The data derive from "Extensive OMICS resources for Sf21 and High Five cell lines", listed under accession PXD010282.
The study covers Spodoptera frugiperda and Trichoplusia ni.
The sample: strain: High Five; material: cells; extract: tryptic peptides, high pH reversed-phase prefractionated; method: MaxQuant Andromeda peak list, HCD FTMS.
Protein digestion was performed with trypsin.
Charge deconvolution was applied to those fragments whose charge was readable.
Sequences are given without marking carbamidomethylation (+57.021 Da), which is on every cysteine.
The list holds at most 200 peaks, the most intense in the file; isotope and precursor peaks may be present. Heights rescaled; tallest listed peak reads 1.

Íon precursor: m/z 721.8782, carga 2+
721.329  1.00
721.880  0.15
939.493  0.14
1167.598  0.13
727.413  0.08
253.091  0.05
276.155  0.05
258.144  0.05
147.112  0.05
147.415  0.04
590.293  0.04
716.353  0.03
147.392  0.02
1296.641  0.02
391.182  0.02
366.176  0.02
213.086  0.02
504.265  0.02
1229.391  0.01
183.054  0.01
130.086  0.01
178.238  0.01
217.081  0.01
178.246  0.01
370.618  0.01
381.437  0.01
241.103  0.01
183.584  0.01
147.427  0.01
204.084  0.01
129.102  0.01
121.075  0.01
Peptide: RTLELNPDIDEK (probable, 90%)
Calculated monoisotopic mass: 1441.7413 Da
Explained intensity: 37%
Cleavages seen: 5 of 11
Measured neutral mass: 1441.742 Da
Order taken from the database: R1-N6, P7-D8
Annotated peaks: 147.112 y1, 276.155 y2, 391.182 y3, 504.265 y4, 716.353 y6, 727.413 b6, 939.493 b8, 1167.598 b10, 1296.641 b11, 129.102 y1-18, 130.086 y1-17, 258.144 y2-18, 721.880 prec^2, 213.086 internal PD